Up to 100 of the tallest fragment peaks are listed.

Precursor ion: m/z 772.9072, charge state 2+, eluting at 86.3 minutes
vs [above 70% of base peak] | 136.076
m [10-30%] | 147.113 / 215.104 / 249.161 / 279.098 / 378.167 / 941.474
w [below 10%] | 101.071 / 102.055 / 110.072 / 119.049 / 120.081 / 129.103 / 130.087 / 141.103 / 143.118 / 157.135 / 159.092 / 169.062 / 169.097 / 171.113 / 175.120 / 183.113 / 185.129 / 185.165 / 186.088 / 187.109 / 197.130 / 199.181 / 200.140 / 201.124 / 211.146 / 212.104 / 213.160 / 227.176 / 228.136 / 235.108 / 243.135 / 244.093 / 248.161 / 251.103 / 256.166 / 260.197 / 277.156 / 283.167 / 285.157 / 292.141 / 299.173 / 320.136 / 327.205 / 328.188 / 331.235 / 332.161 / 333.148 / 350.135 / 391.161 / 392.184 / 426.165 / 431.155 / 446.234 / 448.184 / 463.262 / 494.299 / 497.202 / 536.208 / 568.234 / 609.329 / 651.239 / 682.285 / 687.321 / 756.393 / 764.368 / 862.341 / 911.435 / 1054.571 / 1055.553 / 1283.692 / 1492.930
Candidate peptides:
* VDYLLGQFDYAIK	99%
Molecular formula: C74H109N15O21; Theoretical neutral mass: 1543.7922 Da; Intensity explained: 76%; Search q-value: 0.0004; Protein: (R)-2-hydroxyglutaryl-CoA dehydratase subunit alpha (HMPREF9195_01436, A0AA87TGD5); Location: 168-180; Neutral mass: 1543.800 Da
Fragment annotation: 101.071 = imm. Q | 120.081 = imm. F | 129.103 = y1-H2O+ | 130.087 = y1-NH3+ | 136.076 = imm. Y | 143.118 = internal-LG-CO | 147.113 = y1+ | 157.135 = internal-AI-CO | 171.113 = internal-LG | 185.129 = internal-AI | 186.088 = internal-GQ | 187.109 = a2+ | 199.181 = internal-LL-CO | 215.104 = b2+ | 227.176 = internal-LL | 235.108 = internal-YA | 249.161 = internal-YL-CO | 251.103 = internal-DY-CO | 260.197 = y2+ | 277.156 = internal-YL | 279.098 = internal-DY | 299.173 = internal-LGQ | 331.235 = y3+ | 350.135 = internal-DYA | 378.167 = b3+ | 391.161 = internal-QFD | 392.184 = internal-DYL | 426.165 = internal-FDY | 448.184 = internal-GQFD | 494.299 = y4+ | 497.202 = internal-FDYA | 609.329 = y5+ | 756.393 = y6+ | 941.474 = y8+

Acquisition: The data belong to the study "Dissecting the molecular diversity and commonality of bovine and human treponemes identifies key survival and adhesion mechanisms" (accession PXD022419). Experimental condition: organism: Treponema sp. T19; material: cell pellet. Protease for the digest: trypsin. Instrument for these spectra: Q Exactive.